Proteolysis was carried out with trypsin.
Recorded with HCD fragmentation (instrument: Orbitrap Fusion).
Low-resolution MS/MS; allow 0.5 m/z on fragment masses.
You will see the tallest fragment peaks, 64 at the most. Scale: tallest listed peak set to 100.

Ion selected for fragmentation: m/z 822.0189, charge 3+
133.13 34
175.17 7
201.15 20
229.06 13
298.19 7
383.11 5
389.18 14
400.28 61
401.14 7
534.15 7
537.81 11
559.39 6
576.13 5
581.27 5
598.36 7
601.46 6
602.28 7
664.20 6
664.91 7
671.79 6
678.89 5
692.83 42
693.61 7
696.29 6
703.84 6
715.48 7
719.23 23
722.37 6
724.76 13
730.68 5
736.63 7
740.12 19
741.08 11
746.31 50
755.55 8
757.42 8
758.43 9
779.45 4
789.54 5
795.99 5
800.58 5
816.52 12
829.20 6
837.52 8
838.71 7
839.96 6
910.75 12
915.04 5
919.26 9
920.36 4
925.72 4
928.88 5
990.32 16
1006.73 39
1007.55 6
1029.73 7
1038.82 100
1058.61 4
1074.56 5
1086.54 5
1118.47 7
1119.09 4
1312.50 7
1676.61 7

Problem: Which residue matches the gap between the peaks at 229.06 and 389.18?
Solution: Difference 160.12, in line with cysteine (C) with carbamidomethylation (residue mass 160.03).

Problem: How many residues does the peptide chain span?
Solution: Length: 21 residues.

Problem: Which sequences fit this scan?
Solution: DIC[Carbamidomethyl]PSAM[Oxidation]GYHNQGHDSYDPKR
How sure: confident, 98%

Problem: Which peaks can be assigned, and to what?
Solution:
| m/z | ion |
|---|---|
| 175.17 | y1 |
| 400.28 | y3 |
| 1074.56 | y9 |
| 537.81 | y9^2 |
| 837.52 | y14^2 |
| 910.75 | y15^2 |
| 990.32 | y17^2 |
| 1038.82 | y18^2 |
| 692.83 | y18^3 |
| 1118.47 | y19^2 |
| 746.31 | y19^3 |
| 229.06 | b2 |
| 389.18 | b3 |
| 724.76 | b13^2 |
| 740.12 | y19-H2O^3 |
| 201.15 | a2 |
| 758.43 | b20-NH3^3 or b20-H2O^3 |
| 401.14 | y3 isotope |